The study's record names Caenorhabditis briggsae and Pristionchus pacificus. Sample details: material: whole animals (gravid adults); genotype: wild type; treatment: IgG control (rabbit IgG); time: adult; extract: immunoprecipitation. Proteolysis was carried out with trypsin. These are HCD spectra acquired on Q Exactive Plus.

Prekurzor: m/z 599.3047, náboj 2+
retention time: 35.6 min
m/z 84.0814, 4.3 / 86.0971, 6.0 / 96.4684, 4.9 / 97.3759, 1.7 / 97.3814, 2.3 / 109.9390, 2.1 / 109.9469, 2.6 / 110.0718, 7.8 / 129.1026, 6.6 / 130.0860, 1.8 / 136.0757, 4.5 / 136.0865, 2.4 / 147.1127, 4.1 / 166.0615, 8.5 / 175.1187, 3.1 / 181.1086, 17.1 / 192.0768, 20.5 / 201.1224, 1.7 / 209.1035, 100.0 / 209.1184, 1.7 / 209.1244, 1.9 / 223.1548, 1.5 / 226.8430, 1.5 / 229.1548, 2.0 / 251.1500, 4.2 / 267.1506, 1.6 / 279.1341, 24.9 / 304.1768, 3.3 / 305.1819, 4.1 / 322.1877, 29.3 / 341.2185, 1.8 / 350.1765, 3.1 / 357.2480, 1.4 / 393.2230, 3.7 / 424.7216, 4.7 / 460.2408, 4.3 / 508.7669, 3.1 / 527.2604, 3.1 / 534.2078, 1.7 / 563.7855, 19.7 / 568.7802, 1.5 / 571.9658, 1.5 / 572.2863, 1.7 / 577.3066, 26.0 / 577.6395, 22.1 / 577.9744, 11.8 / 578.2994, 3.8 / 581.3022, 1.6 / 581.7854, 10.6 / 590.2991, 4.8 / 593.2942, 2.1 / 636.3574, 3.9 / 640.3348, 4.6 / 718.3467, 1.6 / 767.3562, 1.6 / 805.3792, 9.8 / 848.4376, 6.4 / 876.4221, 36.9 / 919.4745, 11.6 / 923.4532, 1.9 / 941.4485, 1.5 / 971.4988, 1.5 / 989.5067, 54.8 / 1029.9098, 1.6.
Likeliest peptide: AHLASRPDAPY
Posterior probability: 99%
Calculated monoisotopic mass: 1196.5938 Da
Mass error: +0.9 ppm
Matched intensity: 66%
From protein: glutathione transferase (WBGene00094255, A0A454XVM9)
Protein positions: 192-202
Order not shown by the fragments: P7-D8
Explained peaks:
m/z 84.0814, 4.3 unknown / 86.0971, 6.0 L/I immonium / 96.4684, 4.9 unknown / 97.3759, 1.7 unknown / 97.3814, 2.3 unknown / 109.9390, 2.1 unknown / 109.9469, 2.6 unknown / 110.0718, 7.8 H immonium / 129.1026, 6.6 unknown / 130.0860, 1.8 unknown / 136.0757, 4.5 Y immonium / 136.0865, 2.4 unknown / 147.1127, 4.1 unknown / 166.0615, 8.5 unknown / 175.1187, 3.1 unknown / 181.1086, 17.1 a2 / 192.0768, 20.5 unknown / 201.1224, 1.7 unknown / 209.1035, 100.0 b2 / 209.1184, 1.7 unknown / 209.1244, 1.9 unknown / 223.1548, 1.5 int(HL-CO) / 226.8430, 1.5 unknown / 229.1548, 2.0 unknown / 251.1500, 4.2 int(HL) / 267.1506, 1.6 unknown / 279.1341, 24.9 y2 / 304.1768, 3.3 b3-H2O / 305.1819, 4.1 unknown / 322.1877, 29.3 b3 / 341.2185, 1.8 unknown / 350.1765, 3.1 unknown / 357.2480, 1.4 unknown / 393.2230, 3.7 b4 / 424.7216, 4.7 b8^2 / 460.2408, 4.3 b9^2 / 508.7669, 3.1 b10^2 / 527.2604, 3.1 unknown / 534.2078, 1.7 unknown / 563.7855, 19.7 y10^2 / 568.7802, 1.5 unknown / 571.9658, 1.5 unknown / 572.2863, 1.7 unknown / 577.3066, 26.0 unknown / 577.6395, 22.1 unknown / 577.9744, 11.8 unknown / 578.2994, 3.8 unknown / 581.3022, 1.6 unknown / 581.7854, 10.6 unknown / 590.2991, 4.8 precursor-H2O^2 / 593.2942, 2.1 unknown / 636.3574, 3.9 b6 / 640.3348, 4.6 unknown / 718.3467, 1.6 y6 / 767.3562, 1.6 unknown / 805.3792, 9.8 y7 / 848.4376, 6.4 b8 / 876.4221, 36.9 y8 / 919.4745, 11.6 b9 / 923.4532, 1.9 unknown / 941.4485, 1.5 unknown / 971.4988, 1.5 y9-H2O / 989.5067, 54.8 y9 / 1029.9098, 1.6 unknown.